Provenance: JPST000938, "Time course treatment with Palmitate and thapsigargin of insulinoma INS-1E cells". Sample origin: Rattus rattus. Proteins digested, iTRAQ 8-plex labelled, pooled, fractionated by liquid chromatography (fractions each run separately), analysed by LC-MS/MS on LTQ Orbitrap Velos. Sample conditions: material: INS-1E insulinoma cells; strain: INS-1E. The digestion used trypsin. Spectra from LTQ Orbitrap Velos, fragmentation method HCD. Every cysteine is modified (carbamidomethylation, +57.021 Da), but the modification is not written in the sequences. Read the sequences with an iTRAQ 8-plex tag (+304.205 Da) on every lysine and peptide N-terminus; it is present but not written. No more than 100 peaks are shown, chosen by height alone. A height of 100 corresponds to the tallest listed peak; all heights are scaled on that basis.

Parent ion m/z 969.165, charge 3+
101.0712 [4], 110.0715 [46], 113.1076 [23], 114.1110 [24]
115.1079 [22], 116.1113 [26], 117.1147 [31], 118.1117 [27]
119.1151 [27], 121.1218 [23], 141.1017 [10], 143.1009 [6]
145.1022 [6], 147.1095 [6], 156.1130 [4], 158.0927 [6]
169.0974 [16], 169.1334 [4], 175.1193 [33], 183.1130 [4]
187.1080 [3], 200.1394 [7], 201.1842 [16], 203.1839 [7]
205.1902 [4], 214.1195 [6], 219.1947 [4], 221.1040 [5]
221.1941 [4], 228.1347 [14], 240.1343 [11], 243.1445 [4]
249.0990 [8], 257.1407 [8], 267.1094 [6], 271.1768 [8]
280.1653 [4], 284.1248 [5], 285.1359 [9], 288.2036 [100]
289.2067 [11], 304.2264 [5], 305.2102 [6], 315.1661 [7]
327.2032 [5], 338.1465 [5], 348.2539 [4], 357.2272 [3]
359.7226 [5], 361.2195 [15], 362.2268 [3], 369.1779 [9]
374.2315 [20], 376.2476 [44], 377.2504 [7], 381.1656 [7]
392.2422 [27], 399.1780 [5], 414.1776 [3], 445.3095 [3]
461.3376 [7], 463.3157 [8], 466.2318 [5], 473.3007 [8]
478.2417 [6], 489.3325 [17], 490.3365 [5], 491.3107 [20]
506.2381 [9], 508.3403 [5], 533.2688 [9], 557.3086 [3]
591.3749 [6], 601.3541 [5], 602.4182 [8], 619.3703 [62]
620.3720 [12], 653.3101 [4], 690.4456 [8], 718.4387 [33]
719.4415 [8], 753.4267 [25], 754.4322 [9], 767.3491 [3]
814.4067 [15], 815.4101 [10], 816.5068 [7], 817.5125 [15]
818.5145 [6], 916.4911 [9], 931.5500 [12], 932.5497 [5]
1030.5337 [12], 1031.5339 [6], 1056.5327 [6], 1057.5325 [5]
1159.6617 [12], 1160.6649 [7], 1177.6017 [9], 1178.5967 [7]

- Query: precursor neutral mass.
  2904.473 Da. Working: subtract the proton mass 1.00728 from the m/z, then multiply by 3.

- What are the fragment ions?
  {"175.1193": "y1", "288.2036": "y2", "392.2422": "b1", "491.3107": "b2", "619.3703": "b3", "718.4387": "b4", "817.5125": "b5", "931.5500": "b6", "1159.6617": "b8", "158.0927": "y1-NH3", "271.1768": "y2-NH3", "557.3086": "y5-CH4SO", "753.4267": "y7-CH4SO", "916.4911": "y8-CH4SO", "1030.5337": "y9-CH4SO", "1177.6017": "y10-CH4SO", "473.3007": "b2-H2O", "601.3541": "b3-H2O", "463.3157": "a2", "591.3749": "a3", "690.4456": "a4", "141.1017": "internal PA-CO", "169.0974": "internal PA", "200.1394": "internal VQ-CO", "214.1195": "internal VN", "228.1347": "internal VQ", "240.1343": "internal PAA", "249.0990": "internal EH-H2O", "257.1407": "internal HF-CO", "267.1094": "internal EH", "284.1248": "internal DPA", "285.1359": "internal HF", "327.2032": "internal VQV", "338.1465": "internal AEH", "369.1779": "internal PAAE", "399.1780": "internal HFN", "414.1776": "internal EHF", "506.2381": "internal PAAEH", "653.3101": "internal PAAEHF", "101.0712": "immonium Q", "110.0715": "immonium H", "305.2102": "whole tag", "113.1076": "tag reporter", "114.1110": "tag reporter", "115.1079": "tag reporter", "116.1113": "tag reporter", "117.1147": "tag reporter", "118.1117": "tag reporter", "119.1151": "tag reporter", "121.1218": "tag reporter", "289.2067": "y2 iso1", "620.3720": "b3 iso1", "719.4415": "b4 iso1", "754.4322": "y7-CH4SO iso1", "818.5145": "b5 iso1", "932.5497": "b6 iso1", "1031.5339": "y9-CH4SO iso1", "1160.6649": "b8 iso1", "1178.5967": "y10-CH4SO iso1"}

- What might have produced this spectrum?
  SVQVVNLDPAAEHFNYPVM(ox)ADIR, probability 0.99

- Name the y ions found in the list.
  y1 and y2.

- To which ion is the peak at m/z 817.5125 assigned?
  It is b5 at m/z 817.5125: the first 5 residues (SVQVV), charge 1+.

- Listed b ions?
  b1, b2, b3, b4, b5, b6 and b8.

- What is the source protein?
  GPN-loop GTPase 3 (Gpn3, Q6R518, Rattus norvegicus), residues 33 to 55 (other genes whose proteins hold it: 1).